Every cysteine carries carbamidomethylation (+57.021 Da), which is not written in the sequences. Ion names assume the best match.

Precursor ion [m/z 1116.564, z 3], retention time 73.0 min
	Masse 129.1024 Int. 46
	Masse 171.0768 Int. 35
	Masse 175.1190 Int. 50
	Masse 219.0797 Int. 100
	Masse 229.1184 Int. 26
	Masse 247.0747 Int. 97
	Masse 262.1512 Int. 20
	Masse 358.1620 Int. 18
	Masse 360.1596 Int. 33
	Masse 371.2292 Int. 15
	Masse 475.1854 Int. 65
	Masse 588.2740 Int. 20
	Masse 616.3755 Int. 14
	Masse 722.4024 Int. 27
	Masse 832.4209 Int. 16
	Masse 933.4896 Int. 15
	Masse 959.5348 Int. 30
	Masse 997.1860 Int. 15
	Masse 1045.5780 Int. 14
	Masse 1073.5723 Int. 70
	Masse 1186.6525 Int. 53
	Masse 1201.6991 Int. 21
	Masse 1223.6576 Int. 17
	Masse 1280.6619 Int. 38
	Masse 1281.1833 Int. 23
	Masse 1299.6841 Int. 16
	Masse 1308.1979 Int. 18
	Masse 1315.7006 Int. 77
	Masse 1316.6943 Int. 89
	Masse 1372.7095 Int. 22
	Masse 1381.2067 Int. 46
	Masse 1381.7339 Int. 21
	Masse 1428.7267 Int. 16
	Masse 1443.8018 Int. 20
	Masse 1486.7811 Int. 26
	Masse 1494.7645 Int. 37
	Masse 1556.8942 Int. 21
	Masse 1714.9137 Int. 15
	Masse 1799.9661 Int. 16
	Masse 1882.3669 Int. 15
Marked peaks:
y_1 +R: 175.1190
y_5: 616.3755
y_8 +TNQ: 959.5348
y_9 +N: 1073.5723
y_10 +I: 1186.6525
y_11 +E: 1315.7006
y_12 +K: 1443.8018
y_12^2: 722.4024
y_13 +L: 1556.8942
y_15 +NE: 1799.9661
y_20^2: 1223.6576
y_21^2 +N: 1280.6619
y_25^2: 1494.7645
b_2 +DM: 247.0747
b_3 +I: 360.1596
b_4 +D: 475.1854
b_5 +L: 588.2740
y_24-17^2: 1428.7267
a_2: 219.0797
internal ID: 229.1184
internal DLE: 358.1620
internal EKI: 371.2292
y_11 M+1: 1316.6943
Sequence: DMIDLEANFEKIENELKEINTNQEALKR (99%)
Mods: none
Molecular formula: C143H235N39O51S
Calculated mass: 3346.6715 Da
Matched intensity: 71%
Backbone bonds with an ion: 15 of 27
Residues whose order the peaks leave open: D1-M2, E6-A7, F9-E13, N14-E15, T21-Q23, E24-K27

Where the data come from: Sample from Homo sapiens. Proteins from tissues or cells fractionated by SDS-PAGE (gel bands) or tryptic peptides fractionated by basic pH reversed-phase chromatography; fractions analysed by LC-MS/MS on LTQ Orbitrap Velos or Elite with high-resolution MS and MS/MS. The sample: clinical group: histologically normal; time: fetal; material: ovary; extract: basic reversed-phase peptide fractionation; method: basic reversed-phase fractionation, LTQ Orbitrap Elite; fraction: 21. Protease used: trypsin. Which fragmentation method? HCD.